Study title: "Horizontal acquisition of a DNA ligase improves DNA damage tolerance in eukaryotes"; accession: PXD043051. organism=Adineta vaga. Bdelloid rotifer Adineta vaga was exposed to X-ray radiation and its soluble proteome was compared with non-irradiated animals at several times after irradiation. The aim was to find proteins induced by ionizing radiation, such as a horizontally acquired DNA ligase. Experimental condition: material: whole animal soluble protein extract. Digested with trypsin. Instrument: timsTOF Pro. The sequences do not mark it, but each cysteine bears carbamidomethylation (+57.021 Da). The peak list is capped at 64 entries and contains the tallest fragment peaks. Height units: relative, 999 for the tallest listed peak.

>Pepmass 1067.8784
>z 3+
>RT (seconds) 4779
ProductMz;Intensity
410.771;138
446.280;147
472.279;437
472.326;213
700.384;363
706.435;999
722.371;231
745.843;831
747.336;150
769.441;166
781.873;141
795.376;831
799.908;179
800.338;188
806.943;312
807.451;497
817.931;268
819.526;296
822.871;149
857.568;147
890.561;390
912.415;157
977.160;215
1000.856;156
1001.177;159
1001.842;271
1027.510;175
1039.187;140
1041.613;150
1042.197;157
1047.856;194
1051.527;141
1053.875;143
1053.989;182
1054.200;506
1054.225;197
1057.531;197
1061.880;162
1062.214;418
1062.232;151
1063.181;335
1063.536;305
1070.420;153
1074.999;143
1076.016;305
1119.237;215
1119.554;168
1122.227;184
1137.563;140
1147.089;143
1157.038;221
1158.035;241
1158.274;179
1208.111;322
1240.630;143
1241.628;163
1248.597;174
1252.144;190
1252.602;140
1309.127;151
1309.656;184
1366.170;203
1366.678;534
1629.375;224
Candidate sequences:
* TTGIVLDSGDGVTHDVPIYEGYALPHAILR and a sodium ion in place of a proton (+21.982 Da), position not fixed by the fragments (0.40)
Peak labels:
472.33	y4
706.44	y6
819.53	y7
890.56	y8
806.94	y14++
1208.11	y22++
1309.13	y24++
472.28	b5
700.38	b7
745.84	b15++
795.38	b16++
1075.00	b21++
1248.60	b24++
1061.88	precursor-H2O+++
1062.21	precursor-NH3+++
807.45	y14++ iso1